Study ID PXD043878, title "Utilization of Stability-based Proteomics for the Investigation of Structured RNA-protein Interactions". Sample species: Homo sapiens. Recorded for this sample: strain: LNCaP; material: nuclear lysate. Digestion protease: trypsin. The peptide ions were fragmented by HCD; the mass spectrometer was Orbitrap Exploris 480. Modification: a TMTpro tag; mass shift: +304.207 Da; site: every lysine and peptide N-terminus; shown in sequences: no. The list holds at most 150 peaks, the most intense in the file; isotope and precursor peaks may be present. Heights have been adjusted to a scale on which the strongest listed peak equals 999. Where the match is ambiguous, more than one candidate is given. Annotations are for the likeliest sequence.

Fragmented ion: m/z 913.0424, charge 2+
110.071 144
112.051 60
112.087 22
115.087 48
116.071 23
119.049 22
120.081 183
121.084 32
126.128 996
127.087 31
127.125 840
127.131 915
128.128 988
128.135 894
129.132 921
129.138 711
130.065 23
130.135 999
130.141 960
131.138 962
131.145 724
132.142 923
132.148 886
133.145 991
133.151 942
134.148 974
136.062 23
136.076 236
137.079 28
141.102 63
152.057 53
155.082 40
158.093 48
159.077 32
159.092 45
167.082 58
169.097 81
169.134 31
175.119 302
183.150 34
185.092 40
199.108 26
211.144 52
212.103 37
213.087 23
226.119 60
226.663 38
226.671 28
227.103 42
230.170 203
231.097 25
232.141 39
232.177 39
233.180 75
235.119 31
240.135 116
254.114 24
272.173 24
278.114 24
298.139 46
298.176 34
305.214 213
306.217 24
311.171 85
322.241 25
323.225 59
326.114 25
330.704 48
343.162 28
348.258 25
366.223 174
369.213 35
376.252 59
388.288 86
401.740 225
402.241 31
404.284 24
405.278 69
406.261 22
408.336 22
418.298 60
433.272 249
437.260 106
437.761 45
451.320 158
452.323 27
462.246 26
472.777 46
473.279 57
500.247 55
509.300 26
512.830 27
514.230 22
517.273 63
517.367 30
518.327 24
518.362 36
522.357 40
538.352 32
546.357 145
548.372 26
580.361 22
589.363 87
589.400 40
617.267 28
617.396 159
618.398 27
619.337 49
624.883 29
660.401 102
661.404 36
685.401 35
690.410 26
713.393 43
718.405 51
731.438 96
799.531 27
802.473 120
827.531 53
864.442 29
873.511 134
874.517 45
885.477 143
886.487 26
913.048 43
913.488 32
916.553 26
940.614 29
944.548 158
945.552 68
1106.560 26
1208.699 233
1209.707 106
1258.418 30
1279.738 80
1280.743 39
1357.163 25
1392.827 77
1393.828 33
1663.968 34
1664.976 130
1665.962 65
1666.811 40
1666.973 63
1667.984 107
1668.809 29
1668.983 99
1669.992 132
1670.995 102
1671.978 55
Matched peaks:
mz,ion
175.119,y(1) +R
517.273,y(5)
885.477,y(9)
1208.699,y(12) +PLL
1279.738,y(13) +A
1392.827,y(14) +L
433.272,b(1) +Q
546.357,b(2) +L
617.396,b(3) +A
827.531,b(5) +PL
940.614,b(6) +L
158.093,y(1)-NH3
500.247,y(5)-NH3
405.278,a(1)
518.362,a(2)
589.400,a(3)
799.531,a(5)
913.048,precursor++
298.176,internal LPS
343.162,internal APSS
369.213,internal PSLA
112.087,Imm-R-NH3
305.214,cleaved tag
126.128,reporter
127.125,reporter
127.131,reporter
128.128,reporter
128.135,reporter
129.132,reporter
129.138,reporter
130.135,reporter
130.141,reporter
131.138,reporter
131.145,reporter
132.142,reporter
132.148,reporter
133.145,reporter
133.151,reporter
134.148,reporter
306.217,cleaved tag iso1
618.398,b(3) iso1
886.487,y(9) iso1
1209.707,y(12) iso1
1280.743,y(13) iso1
1393.828,y(14) iso1
First choice: QLAPLLPSLAPSSAR - 99%
Mods: only the fixed ones
Formula: C76[13C]7H142N20[15N]2O23
Matched intensity: 74%
Protein match: Heterogeneous nuclear ribonucleoprotein D-like (HNRNPDL, O14979)
Precursor neutral mass: 1824.070 Da
Stretches of unproven order: P4-L5, P7-A10, P11-A14